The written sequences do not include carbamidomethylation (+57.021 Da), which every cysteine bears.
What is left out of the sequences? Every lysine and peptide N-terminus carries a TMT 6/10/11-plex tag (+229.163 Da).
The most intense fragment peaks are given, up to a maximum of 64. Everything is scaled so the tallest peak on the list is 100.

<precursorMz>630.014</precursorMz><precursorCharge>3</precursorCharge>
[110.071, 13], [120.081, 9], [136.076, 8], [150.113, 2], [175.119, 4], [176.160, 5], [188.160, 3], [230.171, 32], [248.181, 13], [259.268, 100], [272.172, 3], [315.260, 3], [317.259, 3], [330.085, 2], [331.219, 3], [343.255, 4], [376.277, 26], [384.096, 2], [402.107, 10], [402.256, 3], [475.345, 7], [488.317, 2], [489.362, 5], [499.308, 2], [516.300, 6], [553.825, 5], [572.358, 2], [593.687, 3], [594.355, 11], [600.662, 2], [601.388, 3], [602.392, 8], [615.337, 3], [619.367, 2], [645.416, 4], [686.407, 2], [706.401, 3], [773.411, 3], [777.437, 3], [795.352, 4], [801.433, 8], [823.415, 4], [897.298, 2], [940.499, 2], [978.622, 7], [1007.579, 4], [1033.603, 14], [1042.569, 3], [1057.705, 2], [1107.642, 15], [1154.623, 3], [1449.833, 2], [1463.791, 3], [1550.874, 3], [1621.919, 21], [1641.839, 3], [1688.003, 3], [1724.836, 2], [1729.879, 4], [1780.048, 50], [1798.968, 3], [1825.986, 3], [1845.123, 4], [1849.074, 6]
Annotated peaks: y1 = 376.28 | b3 = 619.37 | b4 = 706.40 | b5 = 777.44 | b6 = 940.50 | a1 = 331.22 | imm. F = 120.08 | imm. Y = 136.08 | cleaved tag = 230.17
Likeliest peptide: EFLSAYIDTDQK
Confidence: weak

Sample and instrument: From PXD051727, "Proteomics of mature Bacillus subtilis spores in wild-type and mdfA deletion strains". The sample was sourced from Bacillus subtilis PY79. Sample conditions: strain: PY79; material: mature spores; extract: high pH reversed-phase peptide fraction; fraction: 5. The peptides result from digestion with trypsin. Source instrument: Orbitrap Fusion.